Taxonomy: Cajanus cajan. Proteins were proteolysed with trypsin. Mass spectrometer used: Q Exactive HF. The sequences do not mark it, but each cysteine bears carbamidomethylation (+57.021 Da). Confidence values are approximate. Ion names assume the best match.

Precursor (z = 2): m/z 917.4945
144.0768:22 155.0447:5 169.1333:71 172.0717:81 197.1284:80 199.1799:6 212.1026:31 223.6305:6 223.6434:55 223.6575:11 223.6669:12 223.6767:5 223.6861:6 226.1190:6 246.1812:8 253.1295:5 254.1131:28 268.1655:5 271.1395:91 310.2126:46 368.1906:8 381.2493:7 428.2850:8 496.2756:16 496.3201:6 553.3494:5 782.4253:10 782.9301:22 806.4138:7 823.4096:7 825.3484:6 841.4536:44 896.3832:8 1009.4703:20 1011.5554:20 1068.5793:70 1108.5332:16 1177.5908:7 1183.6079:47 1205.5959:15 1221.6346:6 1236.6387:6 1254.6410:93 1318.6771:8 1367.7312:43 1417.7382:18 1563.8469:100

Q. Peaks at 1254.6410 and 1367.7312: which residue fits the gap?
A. The interval measures 113.0902 and matches leucine or isoleucine (L/I), residue mass 113.0841.

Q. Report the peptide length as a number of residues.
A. The peptide is 19 residues long.

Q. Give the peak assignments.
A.
a2	144.0768
b2-17	155.0447
internal VP-28	169.1333
b2	172.0717
internal VP	197.1284
y2	246.1812
b3-18	253.1295
b3-17	254.1131
b3	271.1395
internal PVI	310.2126
b4	368.1906
internal PVIA	381.2493
internal PVIAD	496.2756
y4	496.3201
y5	553.3494
y16(2+)	782.4253
b9-17	806.4138
y8	841.4536
y10	1011.5554
y11	1068.5793
b13-17	1177.5908
y12	1183.6079
y13-18	1236.6387
y13	1254.6410
y14	1367.7312
y16	1563.8469

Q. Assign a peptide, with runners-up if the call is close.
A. NGVPVIADGGISNSGHIVK
Certainty: firm, 99%
Lower-ranked matches: none found

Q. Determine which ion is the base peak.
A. m/z 1563.8469 is due to y16, that is, the last 16 residues (PVIADGGISNSGHIVK), charge 1+.

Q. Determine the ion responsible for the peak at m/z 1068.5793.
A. That's y11 at m/z 1068.5793, in other words the last 11 residues (GGISNSGHIVK), charge 1+.

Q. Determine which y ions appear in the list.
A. y2, y4, y5, y8, y10, y11, y12, y13, y14 and y16.

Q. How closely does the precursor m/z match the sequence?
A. Calc. m/z 917.4945, error 0.0 ppm.